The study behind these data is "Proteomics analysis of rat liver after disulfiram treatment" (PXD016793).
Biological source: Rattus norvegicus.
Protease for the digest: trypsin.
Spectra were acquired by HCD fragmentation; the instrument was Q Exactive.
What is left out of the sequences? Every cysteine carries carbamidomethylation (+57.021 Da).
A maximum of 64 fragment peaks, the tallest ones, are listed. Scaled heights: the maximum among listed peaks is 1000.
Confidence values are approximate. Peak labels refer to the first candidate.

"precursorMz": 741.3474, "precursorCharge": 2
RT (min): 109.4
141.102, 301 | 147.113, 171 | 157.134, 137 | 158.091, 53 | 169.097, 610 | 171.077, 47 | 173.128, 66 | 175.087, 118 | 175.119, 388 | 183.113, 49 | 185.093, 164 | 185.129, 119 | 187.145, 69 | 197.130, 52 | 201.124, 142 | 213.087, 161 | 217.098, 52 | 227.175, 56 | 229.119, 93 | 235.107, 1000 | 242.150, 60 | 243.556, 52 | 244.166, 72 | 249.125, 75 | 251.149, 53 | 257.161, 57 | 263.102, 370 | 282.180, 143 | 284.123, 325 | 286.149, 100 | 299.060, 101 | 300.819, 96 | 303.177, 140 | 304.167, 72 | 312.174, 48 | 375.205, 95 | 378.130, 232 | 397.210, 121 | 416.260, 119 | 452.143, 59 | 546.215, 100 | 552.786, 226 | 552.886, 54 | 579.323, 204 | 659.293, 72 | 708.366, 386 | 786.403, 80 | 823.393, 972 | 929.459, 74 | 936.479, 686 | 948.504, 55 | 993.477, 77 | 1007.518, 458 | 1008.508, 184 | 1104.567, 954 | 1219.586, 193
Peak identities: 175.119 = y1 +R | 303.177 = y2 +Q | 416.260 = y3 +I | 579.323 = y4 +Y | 708.366 = y5 +E | 823.393 = y6 +N(+0.98) | 936.479 = y7 +I | 1007.518 = y8 +A | 1104.567 = y9 +P | 552.786 = y9²⁺ | 1219.586 = y10 +D | 263.102 = b2 +DF | 378.130 = b3 +D | 546.215 = b5 +PA | 158.091 = y1-NH3 | 286.149 = y2-NH3 | 235.107 = a2 | 141.102 = internal PA-CO | 157.134 = internal AI-CO | 169.097 = internal PA | 185.093 = internal DP-CO | 185.129 = internal AI | 201.124 = internal IN(+0.98)-CO | 213.087 = internal DP | 229.119 = internal IN(+0.98) | 242.150 = internal IQ | 282.180 = internal PAI | 284.123 = internal DPA | 397.210 = internal DPAI
Candidates:
* DFDPAIN(+0.98)EYIQR (0.99)
Formula: C66H96N16O23
Share of listed intensity explained: 81%
Backbone bonds with an ion: 10 of 11
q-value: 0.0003
From protein: Fructose-1,6-bisphosphatase 1 (Fbp1, P19112)
Protein positions: 219-230
Observed mass: 1480.680 Da
Residues the ladder does not order: D1-F2